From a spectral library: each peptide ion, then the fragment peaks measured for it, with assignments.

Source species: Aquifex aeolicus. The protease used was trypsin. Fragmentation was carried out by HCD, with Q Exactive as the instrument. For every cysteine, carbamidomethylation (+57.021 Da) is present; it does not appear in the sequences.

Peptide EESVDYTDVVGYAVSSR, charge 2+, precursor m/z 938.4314
(157.133, 6)
(159.077, 6)
(159.113, 11) = internal-SV-CO
(175.119, 13) = y1
(185.128, 18)
(185.164, 5)
(187.108, 9) = internal-SV
(187.144, 4)
(213.086, 5)
(215.103, 4) = internal-VD
(215.139, 8)
(229.118, 10)
(231.097, 15) = a2
(234.145, 11)
(235.107, 5) = internal-YA
(235.144, 13)
(241.082, 14) = b2-H2O
(243.134, 5)
(251.103, 4) = internal-DY-CO
(259.092, 24) = b2
(262.150, 9) = y2
(263.139, 5)
(279.096, 5) = internal-DY
(292.131, 5) = internal-GYA
(302.135, 26) = internal-SVD
(303.171, 9)
(310.103, 15)
(316.114, 4)
(316.152, 4) = internal-ESV
(328.114, 38) = b3-H2O
(344.147, 5)
(346.125, 16) = b3
(348.191, 31)
(349.183, 30) = y3
(362.133, 5) = internal-DYT-H2O
(380.144, 5) = internal-DYT
(381.176, 17)
(397.208, 12)
(399.187, 13)
(409.172, 13)
(419.265, 5)
(427.182, 21) = b4-H2O
(448.254, 17) = y4
(463.220, 5)
(471.290, 7)
(477.158, 4)
(495.172, 6) = internal-DYTD
(496.190, 5)
(519.289, 31) = y5
(524.198, 6)
(530.229, 4)
(542.207, 25) = b5-H2O
(544.280, 22)
(560.218, 8) = b5
(576.233, 7)
(594.235, 4)
(602.243, 5)
(657.363, 13)
(660.260, 4)
(663.275, 4)
(677.270, 5)
(682.354, 13) = y6
(705.272, 9) = b6-H2O
(723.282, 4) = b6
(739.373, 100) = y7
(785.418, 6)
(804.924, 8)
(807.315, 5)
(838.442, 79) = y8
(848.423, 6)
(899.411, 5)
(903.336, 4)
(921.347, 6) = b8-H2O
(940.361, 4)
(941.513, 8)
(958.442, 4)
(1006.490, 6)
(1020.421, 5) = b9-H2O
(1042.025, 5)
(1052.537, 61) = y10
(1056.541, 6)
(1132.592, 6)
(1153.585, 94) = y11
(1171.561, 12)
(1217.582, 9)
(1218.591, 12)
(1282.582, 5)
(1300.622, 18)
(1301.601, 12)
(1304.621, 6)
(1306.634, 5)
(1316.647, 50) = y12
(1411.640, 6)
(1413.661, 7) = y13-H2O
(1414.646, 7) = y13-NH3
(1429.648, 32)
(1431.672, 93) = y13
(1528.710, 14)
(1530.737, 14) = y14
(1617.781, 11) = y15
Reliability: confident

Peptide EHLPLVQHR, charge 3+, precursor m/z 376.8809
(157.097, 13)
(158.092, 5) = y1-NH3
(159.076, 11)
(165.055, 11)
(171.149, 10)
(175.119, 37) = y1
(181.097, 6)
(182.082, 11)
(183.149, 23)
(184.108, 5)
(185.092, 11)
(189.087, 5)
(193.097, 5)
(197.129, 10)
(200.074, 4)
(201.123, 6)
(211.143, 13)
(211.616, 5)
(212.106, 11) = y3-NH3^2
(213.086, 5)
(215.139, 7)
(221.104, 21)
(221.125, 4)
(223.155, 5)
(235.144, 5)
(244.165, 4)
(245.095, 5)
(246.182, 12)
(249.098, 49) = b2-H2O
(251.150, 6)
(255.112, 5)
(255.643, 8)
(263.138, 29)
(267.108, 31) = b2
(273.164, 6)
(288.202, 6)
(295.151, 6) = y2-NH3
(298.178, 6)
(301.118, 23)
(304.176, 10)
(309.168, 15)
(309.696, 5)
(310.175, 16)
(312.178, 29) = y2
(314.160, 6)
(319.172, 11)
(326.698, 6) = y5^2
(332.161, 6)
(333.214, 14)
(336.689, 4)
(343.128, 24)
(345.694, 100)
(347.229, 5)
(350.171, 5)
(358.069, 6)
(358.179, 8)
(359.169, 13)
(360.159, 9)
(362.182, 31) = b3-H2O
(369.181, 8)
(370.876, 4) = prec-H2O^3
(374.216, 8)
(375.225, 25) = y6^2
(380.192, 37) = b3
(381.202, 6)
(382.257, 6)
(393.217, 7)
(397.208, 18)
(405.202, 6)
(410.251, 14)
(418.265, 5)
(422.227, 7) = y3-H2O
(422.741, 10)
(423.207, 21) = y3-NH3
(440.236, 68) = y3
(451.266, 7)
(459.232, 12) = b4-H2O
(476.281, 6)
(477.246, 6) = b4
(491.261, 5)
(496.275, 23)
(510.292, 22)
(516.280, 8)
(520.277, 9)
(522.279, 8) = y4-NH3
(536.312, 5)
(539.304, 46) = y4
(544.268, 18)
(545.322, 19)
(550.296, 5)
(555.259, 12)
(565.313, 14)
(572.320, 11) = b5-H2O
(573.312, 18)
(590.331, 15) = b5
(595.344, 41)
(605.323, 5)
(607.344, 27)
(652.389, 23) = y5
(749.446, 7) = y6
Reliability: confident